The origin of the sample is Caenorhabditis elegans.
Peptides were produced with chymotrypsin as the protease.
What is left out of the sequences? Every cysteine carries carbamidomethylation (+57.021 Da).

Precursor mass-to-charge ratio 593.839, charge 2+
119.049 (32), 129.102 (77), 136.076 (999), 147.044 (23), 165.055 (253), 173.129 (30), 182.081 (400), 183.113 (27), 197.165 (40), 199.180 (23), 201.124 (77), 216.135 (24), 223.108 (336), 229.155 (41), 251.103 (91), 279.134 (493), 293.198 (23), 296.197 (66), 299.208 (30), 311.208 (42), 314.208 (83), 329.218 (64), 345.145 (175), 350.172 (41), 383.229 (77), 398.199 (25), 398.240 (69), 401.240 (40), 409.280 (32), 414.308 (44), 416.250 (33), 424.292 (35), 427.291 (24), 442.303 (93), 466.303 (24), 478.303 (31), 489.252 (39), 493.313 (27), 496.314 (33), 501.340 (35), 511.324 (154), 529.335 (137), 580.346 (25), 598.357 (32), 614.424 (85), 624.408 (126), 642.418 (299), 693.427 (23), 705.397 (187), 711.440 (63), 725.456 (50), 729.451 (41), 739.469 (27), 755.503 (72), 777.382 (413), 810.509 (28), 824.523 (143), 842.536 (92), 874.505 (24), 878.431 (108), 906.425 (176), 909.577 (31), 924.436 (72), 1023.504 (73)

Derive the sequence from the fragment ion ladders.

The precursor at m/z 593.839 with charge 2+ has a neutral mass of 1185.663 Da.

For the b series, read from the N-terminus and start from a proton (1.007):
b2 216.135: +215.128 = perhaps K + S (order unknown)
b3 329.218: +113.083 = L/I
b4 442.303: +113.085 = L/I
b5 529.335: +87.032 = S
b6 642.418: +113.083 = L/I
b7 755.503: +113.085 = L/I
b8 842.536: +87.033 = S
Taking water and the last b ion from MH+ leaves 326.12 = possibly Y + Y

Result: (215.128 Da)LLSLLS(326.12 Da), incomplete where a mass is shown. L stands for leucine or isoleucine, which have the same mass.

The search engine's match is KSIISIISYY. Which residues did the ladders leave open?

Gap 215.128 -> KS (215.127)
Gap 326.12 -> YY (326.127)
Whole peptide: calculated 1185.665 Da, measured 1185.663.

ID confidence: near certain, 99%
Fragment matches: immonium Y = 136.076; y(1)+ = 182.081; int SY-CO = 223.108; b(6)+ = 642.418; y(2)+ = 345.145; b(5)-H2O+ = 511.324; b(8)-H2O+ = 824.523; b(5)+ = 529.335; b(6)-H2O+ = 624.408; b(4)+ = 442.303; b(8)+ = 842.536; int SY = 251.103; a(6)+ = 614.424; int SII = 314.208; int SI = 201.124; b(7)+ = 755.503; int SII-H2O = 296.197; b(3)+ = 329.218; a(4)+ = 414.308; b(3)-H2O+ = 311.208; int SIIS = 401.240; a(5)+ = 501.340; b(4)-H2O+ = 424.292; int SI-CO = 173.129; int SI-H2O = 183.113; int IISI = 427.291; b(2)+ = 216.135